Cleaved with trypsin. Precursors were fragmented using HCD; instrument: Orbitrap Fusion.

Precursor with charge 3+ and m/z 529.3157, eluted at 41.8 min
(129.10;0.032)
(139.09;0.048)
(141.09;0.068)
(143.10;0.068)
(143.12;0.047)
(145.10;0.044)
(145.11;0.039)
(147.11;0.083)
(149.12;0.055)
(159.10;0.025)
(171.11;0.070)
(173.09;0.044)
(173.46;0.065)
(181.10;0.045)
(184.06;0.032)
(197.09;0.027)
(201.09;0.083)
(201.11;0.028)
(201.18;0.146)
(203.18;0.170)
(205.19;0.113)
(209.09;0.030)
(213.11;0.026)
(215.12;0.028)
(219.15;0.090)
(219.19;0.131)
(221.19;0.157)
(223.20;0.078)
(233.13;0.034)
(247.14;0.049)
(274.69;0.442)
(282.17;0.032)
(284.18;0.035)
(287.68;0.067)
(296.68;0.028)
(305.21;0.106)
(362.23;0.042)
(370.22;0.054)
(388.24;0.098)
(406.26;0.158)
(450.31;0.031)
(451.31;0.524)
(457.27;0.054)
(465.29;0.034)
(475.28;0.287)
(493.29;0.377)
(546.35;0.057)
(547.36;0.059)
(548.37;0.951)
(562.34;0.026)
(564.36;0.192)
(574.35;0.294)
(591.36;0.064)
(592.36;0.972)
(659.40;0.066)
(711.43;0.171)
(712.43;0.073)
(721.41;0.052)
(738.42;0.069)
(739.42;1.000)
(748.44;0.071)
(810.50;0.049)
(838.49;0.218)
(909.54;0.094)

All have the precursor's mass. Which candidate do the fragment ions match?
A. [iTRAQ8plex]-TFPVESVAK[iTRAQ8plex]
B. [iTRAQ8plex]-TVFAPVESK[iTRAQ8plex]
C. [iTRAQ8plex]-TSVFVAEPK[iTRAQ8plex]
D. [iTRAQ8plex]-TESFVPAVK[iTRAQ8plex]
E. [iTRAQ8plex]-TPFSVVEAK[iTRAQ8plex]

C: [iTRAQ8plex]-TSVFVAEPK[iTRAQ8plex].

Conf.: 0.99
Assigned peaks:
m/z 451.31: y1
m/z 548.37: y2
m/z 274.69: y2^2
m/z 748.44: y4
m/z 406.26: b1
m/z 493.29: b2
m/z 592.36: b3
m/z 739.42: b4
m/z 838.49: b5
m/z 659.40: y3-H2O
m/z 475.28: b2-H2O
m/z 574.35: b3-H2O
m/z 721.41: b4-H2O
m/z 465.29: a2
m/z 564.36: a3
m/z 711.43: a4
m/z 810.50: a5
m/z 143.12: internal VA-CO
m/z 171.11: internal VA
m/z 173.09: internal AE-CO
m/z 201.09: internal AE
m/z 305.21: intact tag